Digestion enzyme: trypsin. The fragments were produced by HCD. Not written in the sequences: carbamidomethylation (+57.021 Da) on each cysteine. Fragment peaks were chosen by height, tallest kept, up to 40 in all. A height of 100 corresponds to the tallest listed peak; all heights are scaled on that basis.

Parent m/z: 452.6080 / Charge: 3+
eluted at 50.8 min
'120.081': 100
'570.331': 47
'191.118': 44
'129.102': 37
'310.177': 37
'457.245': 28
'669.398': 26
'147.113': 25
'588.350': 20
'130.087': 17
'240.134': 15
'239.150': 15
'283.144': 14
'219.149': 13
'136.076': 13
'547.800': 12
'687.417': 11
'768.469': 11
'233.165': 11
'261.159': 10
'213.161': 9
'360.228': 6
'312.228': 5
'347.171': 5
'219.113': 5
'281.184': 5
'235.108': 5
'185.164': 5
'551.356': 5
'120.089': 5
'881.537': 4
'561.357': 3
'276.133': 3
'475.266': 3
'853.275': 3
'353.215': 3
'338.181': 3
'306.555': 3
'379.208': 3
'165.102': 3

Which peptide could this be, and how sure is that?
AFQKIVVLFYK (0.99)

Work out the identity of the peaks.
120.08	imm F
129.10	y1-H2O+
130.09	y1-NH3+
136.08	imm Y
147.11	y1+
185.16	internal IV-CO
191.12	a2+
213.16	internal IV
219.11	b2+
233.17	internal LF-CO
261.16	internal LF
276.13	internal FQ
310.18	y2+
312.23	internal IVV
347.17	b3+
360.23	internal VLF
457.25	y3+
475.27	b4+
570.33	y4+
588.35	b5+
669.40	y5+
687.42	b6+
768.47	y6+